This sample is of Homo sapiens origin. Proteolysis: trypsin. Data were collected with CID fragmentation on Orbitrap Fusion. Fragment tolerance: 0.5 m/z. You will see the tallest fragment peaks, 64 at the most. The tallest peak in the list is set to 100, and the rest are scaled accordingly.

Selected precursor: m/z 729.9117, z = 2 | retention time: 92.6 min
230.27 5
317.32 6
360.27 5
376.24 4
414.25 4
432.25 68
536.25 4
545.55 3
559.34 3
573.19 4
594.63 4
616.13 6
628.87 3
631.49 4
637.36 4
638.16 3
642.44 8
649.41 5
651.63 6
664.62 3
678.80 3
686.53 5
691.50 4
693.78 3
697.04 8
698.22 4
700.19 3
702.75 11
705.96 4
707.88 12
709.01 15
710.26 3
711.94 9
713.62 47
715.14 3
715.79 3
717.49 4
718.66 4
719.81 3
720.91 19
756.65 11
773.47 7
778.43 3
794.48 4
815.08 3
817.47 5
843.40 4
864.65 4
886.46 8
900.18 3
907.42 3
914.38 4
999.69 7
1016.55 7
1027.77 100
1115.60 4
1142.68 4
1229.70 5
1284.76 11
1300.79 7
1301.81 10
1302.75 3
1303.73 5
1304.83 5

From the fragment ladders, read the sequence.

Precursor (2+) at m/z 729.9117: neutral mass 1457.809 Da.

Beginning at water plus a proton (19.018), read the y ions from the C-terminus:
y? 686.53: +667.51 = residues left unassigned
y? 817.47: +130.94 = M
y? 1027.77: +210.30 = a gap (could be L/I + P, in either order)
y? 1142.68: +114.91 = D
Interval from the last y ion to the full peptide (MH+): 316.14 = S with the terminal +229.16

Reading the b ions from the N-terminus, with a proton (1.007) as the start:
b1 317.32: +316.31 = S with the terminal +229.16
b2 432.25: +114.93 = D
b4 642.44: +210.19 = a gap (could be L/I + P, in either order)
b5 773.47: +131.03 = M
b6 886.46: +112.99 = L/I
b7 999.69: +113.23 = L/I
b9 1284.76: +285.07 = a gap (could be E + R, or V + W, in either order)
MH+ minus water minus the last b ion: 156.05 = R

From these steps alone: (+229.16)-SD[gap 210.19]MLL[gap 285.07]R. Read L as L or I.

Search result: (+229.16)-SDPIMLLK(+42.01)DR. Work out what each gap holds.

Gap 210.19 -> PI (210.137)
Gap 285.07 -> K(+42.01)D (285.132)
Whole peptide: calculated 1457.811 Da, measured 1457.809.

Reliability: 0.99
Fragment annotation: 317.32 -> b1+, 414.25 -> b2-H2O+, 432.25 -> b2+, 642.44 -> b4+, 686.53 -> y5+, 720.91 -> p-H2O++, 773.47 -> b5+, 817.47 -> y6+, 886.46 -> b6+, 999.69 -> b7+, 1027.77 -> y8+, 1142.68 -> y9+, 1284.76 -> b9+